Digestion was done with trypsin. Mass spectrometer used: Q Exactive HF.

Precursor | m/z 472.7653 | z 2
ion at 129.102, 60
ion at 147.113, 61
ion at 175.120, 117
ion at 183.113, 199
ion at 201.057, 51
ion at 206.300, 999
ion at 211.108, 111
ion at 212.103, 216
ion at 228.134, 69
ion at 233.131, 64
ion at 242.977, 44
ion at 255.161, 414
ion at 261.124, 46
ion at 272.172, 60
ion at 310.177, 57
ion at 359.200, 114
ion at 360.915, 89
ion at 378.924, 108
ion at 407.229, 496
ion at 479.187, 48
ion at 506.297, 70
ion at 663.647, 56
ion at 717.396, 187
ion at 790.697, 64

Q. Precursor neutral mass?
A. From (m/z − 1.00728) × 2 we get 943.516 Da.

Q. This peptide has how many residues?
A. A total of 8 residues.

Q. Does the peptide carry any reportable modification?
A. None to report.

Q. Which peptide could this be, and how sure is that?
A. LNPNVPYK
Estimated confidence: very high, 99%

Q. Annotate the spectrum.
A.
| m/z | ion |
|---|---|
| 129.102 | y1-H2O |
| 147.113 | y1 |
| 211.108 | b2-NH3 |
| 228.134 | b2 |
| 310.177 | y2 |
| 359.200 | y6++ |
| 407.229 | y3 |
| 506.297 | y4 |
| 717.396 | y6 |